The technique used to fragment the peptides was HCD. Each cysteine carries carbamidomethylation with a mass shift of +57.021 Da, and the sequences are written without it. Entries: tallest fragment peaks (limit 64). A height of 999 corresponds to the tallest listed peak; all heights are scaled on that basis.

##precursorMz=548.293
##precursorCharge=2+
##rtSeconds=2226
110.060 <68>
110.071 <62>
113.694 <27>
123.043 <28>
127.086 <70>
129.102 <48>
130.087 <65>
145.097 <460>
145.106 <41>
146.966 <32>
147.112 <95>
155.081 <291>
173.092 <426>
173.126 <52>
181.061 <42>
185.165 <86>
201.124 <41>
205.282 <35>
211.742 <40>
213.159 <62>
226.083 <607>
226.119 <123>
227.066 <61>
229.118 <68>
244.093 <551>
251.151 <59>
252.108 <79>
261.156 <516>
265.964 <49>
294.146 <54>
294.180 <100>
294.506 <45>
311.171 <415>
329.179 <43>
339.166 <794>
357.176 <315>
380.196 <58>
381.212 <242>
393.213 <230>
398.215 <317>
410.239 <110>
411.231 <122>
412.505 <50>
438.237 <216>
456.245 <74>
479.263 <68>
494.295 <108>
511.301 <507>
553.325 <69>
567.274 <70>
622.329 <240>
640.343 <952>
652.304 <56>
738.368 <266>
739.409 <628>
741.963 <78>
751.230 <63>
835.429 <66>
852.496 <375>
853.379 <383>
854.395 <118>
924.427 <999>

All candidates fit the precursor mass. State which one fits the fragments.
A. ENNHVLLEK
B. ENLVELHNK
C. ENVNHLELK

ENLVELHNK (B). The matched b and y ions number 3 for A, 11 for B and 3 for C.

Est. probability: 99%
Assignments: 147.112 (y1), 261.156 (y2), 398.215 (y3), 511.301 (y4), 640.343 (y5), 739.409 (y6), 852.496 (y7), 244.093 (b2), 357.176 (b3), 456.245 (b4), 835.429 (b7), 129.102 (y1-H2O), 130.087 (y1-NH3), 622.329 (y5-H2O), 226.083 (b2-H2O), 227.066 (b2-NH3), 339.166 (b3-H2O), 438.237 (b4-H2O), 567.274 (b5-H2O), 329.179 (a3), 185.165 (internal LV-CO), 201.124 (internal VE-CO), 213.159 (internal LV), 229.118 (internal VE), 251.151 (internal LH), 252.108 (internal HN), 380.196 (internal ELH), 479.263 (internal VELH), 110.071 (immonium H)